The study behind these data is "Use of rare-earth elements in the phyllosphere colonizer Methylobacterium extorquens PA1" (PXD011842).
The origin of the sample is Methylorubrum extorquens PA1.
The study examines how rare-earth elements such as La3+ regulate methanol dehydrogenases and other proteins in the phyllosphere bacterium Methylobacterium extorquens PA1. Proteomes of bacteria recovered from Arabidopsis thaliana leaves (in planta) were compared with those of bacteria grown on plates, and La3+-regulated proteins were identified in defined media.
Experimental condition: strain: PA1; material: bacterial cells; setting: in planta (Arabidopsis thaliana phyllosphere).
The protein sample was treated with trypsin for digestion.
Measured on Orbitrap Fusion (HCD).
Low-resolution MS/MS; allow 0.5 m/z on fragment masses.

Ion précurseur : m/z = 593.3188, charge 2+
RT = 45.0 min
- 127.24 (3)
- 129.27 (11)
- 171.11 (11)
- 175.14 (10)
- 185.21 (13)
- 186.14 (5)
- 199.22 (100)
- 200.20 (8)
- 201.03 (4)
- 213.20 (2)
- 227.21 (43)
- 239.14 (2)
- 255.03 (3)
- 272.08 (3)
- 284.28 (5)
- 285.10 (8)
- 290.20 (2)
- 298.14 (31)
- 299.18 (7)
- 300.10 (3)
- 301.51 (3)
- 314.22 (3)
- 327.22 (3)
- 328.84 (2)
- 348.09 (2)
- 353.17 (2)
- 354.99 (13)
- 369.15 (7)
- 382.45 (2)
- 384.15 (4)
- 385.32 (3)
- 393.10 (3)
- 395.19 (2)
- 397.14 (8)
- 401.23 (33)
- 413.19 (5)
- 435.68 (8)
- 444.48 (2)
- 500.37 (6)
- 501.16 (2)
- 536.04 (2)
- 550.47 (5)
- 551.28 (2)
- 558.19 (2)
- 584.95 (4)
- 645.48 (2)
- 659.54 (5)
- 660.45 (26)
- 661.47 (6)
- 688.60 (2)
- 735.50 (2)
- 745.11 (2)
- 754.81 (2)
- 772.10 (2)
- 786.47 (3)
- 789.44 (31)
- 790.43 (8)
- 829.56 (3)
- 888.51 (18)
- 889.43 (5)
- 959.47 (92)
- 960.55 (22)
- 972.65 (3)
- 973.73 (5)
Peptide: IIAVEC(+57.02)VPER
Conf.: almost certain
Close rivals: none close
Precursor error: +0.6 ppm; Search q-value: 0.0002; Stretches of unproven order: P8-E9
Fragment matches: y(1) 175.14, y(3) 401.23, y(4) 500.37, y(5) 660.45, y(6) 789.44, y(7) 888.51, y(8) 959.47, b(2) 227.21, b(3) 298.14, b(4) 397.14, a(2) 199.22, y(5) isotope 661.47, y(6) isotope 790.43, y(7) isotope 889.43, y(8) isotope 960.55